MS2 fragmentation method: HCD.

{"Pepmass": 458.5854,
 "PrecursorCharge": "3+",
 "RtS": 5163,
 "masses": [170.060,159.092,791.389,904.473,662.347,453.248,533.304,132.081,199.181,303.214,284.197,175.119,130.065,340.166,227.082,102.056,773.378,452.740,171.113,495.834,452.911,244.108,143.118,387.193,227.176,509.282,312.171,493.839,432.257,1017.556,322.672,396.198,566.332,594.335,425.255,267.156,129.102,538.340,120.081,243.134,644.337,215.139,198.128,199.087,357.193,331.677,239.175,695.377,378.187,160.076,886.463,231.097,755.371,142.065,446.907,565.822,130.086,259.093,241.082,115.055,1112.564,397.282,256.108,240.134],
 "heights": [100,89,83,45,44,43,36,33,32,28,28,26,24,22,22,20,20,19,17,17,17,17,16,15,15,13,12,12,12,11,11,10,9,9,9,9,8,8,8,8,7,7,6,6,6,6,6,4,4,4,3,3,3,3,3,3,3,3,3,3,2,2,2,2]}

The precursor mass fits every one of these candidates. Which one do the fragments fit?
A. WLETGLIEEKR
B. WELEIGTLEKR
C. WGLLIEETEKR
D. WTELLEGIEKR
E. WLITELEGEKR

C
Tally of matched b and y ions: 4 for A, 4 for B, 17 for C, 4 for D and 4 for E.

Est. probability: 0.99
Assigned peaks: 102.056 (Imm-E), 143.118 (GL-CO internal), 159.092 (Imm-W), 171.113 (GL internal), 175.119 (y1), 199.181 (LL-CO internal), 215.139 (IE-CO internal), 227.176 (LL internal), 231.097 (ET internal), 241.082 (EE-H2O internal), 243.134 (IE internal), 244.108 (b2), 259.093 (EE internal), 267.156 (y4++), 284.197 (GLL internal), 303.214 (y2), 322.672 (y5-H2O++), 331.677 (y5++), 357.193 (b3), 387.193 (y6-H2O++), 396.198 (y6++), 397.282 (GLLI internal), 432.257 (y3), 452.740 (y7++), 452.911 (precursor-NH3+++), 509.282 (y8++), 533.304 (y4), 565.822 (y9++), 594.335 (y10++), 644.337 (y5-H2O), 662.347 (y5), 773.378 (y6-H2O), 791.389 (y6), 886.463 (y7-H2O), 904.473 (y7), 1017.556 (y8)